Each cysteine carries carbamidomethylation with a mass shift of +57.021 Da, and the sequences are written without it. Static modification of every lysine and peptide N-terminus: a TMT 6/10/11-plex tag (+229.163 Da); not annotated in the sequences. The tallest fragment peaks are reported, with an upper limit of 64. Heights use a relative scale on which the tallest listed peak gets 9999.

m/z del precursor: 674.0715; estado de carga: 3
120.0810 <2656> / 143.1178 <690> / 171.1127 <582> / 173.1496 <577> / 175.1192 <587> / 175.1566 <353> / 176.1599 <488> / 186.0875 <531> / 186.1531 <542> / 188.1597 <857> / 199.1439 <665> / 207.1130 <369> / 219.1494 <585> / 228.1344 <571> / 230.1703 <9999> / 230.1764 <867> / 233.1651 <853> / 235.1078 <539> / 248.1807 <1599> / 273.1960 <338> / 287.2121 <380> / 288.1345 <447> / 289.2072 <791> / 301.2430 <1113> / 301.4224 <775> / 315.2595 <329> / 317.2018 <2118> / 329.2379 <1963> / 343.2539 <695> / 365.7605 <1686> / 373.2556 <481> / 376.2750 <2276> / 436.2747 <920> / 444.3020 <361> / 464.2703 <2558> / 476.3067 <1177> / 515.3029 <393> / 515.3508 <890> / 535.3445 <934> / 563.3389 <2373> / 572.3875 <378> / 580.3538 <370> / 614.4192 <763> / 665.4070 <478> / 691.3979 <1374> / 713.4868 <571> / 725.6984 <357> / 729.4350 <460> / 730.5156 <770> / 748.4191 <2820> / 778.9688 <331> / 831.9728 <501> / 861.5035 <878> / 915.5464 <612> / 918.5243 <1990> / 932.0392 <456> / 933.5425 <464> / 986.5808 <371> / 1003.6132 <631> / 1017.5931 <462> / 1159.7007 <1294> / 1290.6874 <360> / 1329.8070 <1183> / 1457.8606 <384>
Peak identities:
mz,ion
376.28,y1 +K
730.52,y4 +VVR
365.76,y4^2
1003.61,y7 +ASD
1159.70,y9 +GV
580.35,y9^2
1329.81,y11 +GL
665.41,y11^2
1457.86,y12 +Q
729.44,y12^2
778.97,y13^2 +V
317.20,b1 +S
464.27,b2 +F
563.34,b3 +V
691.40,b4 +Q
748.42,b5 +G
861.50,b6 +L
918.52,b7 +G
1017.59,b8 +V
1290.69,b11 +ASD
515.35,y2-NH3
614.42,y3-NH3
713.49,y4-NH3
915.55,y6-NH3
986.58,y7-NH3
289.21,a1
436.27,a2
535.34,a3
143.12,int GL-CO
171.11,int GL
186.09,int QG
199.14,int VV
228.13,int VQ
120.08,F immonium
230.17,whole tag
Candidates, best first:
1. SFVQGLGVASDVVRK - confident
Monoisotopic mass: 2019.1883 Da; Precursor error: +2.2 ppm; Matched intensity: 71%; Organism: Mus musculus; Residues whose order the peaks leave open: A9-D11, V12-R14

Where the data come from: The sample was sourced from Mus musculus. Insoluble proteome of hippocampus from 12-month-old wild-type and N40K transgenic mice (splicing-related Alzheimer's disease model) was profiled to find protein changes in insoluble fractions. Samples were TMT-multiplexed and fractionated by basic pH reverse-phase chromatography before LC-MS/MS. Conditions of this sample: run type: fraction series; material: hippocampus; time: 12 months of age; extract: RIPA-insoluble fraction (8 M urea, 2% SDS); tmt mix: wild type and N40K transgenic; fraction: 30. Digested with trypsin. Acquired on Q Exactive HF with HCD.